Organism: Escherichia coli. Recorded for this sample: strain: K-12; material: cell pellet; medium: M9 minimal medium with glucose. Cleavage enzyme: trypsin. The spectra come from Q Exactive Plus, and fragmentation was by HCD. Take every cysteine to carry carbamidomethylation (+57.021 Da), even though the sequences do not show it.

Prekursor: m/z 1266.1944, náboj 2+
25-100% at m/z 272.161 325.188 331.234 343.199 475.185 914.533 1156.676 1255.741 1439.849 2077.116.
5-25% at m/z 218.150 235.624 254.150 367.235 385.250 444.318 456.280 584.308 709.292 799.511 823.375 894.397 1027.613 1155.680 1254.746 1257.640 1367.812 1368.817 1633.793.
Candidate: AISIAPDFDYALVQIDGQAVILAK
P(correct): 0.99
Chemical formula: C117H187N27O35 | Calculated mass: 2530.3683 Da | Precursor mass error: +2.4 ppm | Protein match: Isoleucine--tRNA ligase (ileS, Q8XA49) | Position in protein: 252-275 | Measured neutral mass: 2530.374 Da
Peak labels:
m/z 218.15: y2 +AK
m/z 331.23: y3 +L
m/z 444.32: y4 +I
m/z 799.51: y8
m/z 914.53: y9 +D
m/z 1027.61: y10 +I
m/z 1155.68: y11 +Q
m/z 1254.75: y12 +V
m/z 1367.81: y13 +L
m/z 272.16: b3 +AIS
m/z 385.25: b4 +I
m/z 456.28: b5 +A
m/z 254.15: b3-H2O
m/z 367.24: b4-H2O
m/z 475.19: internal PDFD
m/z 1368.82: y13 isotope